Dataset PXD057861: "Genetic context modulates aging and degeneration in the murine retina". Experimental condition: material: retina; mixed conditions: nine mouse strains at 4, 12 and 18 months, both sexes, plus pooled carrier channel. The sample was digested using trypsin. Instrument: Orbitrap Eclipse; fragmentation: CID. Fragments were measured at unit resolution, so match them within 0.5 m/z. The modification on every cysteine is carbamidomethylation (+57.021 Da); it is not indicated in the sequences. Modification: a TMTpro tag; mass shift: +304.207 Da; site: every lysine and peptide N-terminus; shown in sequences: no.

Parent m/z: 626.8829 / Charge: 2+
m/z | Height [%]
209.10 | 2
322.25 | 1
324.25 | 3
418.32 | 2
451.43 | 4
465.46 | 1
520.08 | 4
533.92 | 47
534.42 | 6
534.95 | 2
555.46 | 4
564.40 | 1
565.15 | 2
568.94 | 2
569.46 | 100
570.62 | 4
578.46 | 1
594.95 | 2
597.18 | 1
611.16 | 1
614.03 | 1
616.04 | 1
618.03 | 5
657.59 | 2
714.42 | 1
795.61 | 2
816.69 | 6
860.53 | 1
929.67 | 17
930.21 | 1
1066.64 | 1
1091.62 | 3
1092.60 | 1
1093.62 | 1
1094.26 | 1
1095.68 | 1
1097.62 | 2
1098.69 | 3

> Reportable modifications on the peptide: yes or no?
None.

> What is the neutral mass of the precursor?
A neutral mass of 1251.751 Da follows from (m/z − 1.00728) × 2.

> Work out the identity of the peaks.
  324.25 y3 +HAP
  816.69 b5
  929.67 b6 +L
  533.92 b7++ +H
  569.46 b8++ +A
  618.03 parent-H2O++

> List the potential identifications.
LVEGILHAP (98%)

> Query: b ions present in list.
b5, b6, b7 and b8.

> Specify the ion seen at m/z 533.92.
Ion: b7++. m/z: 533.92. Corresponds to the first 7 residues (LVEGILH), charge 2+.

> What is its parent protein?
TAR DNA-binding protein 43 (Tardbp, Q921F2), residues 56 to 64.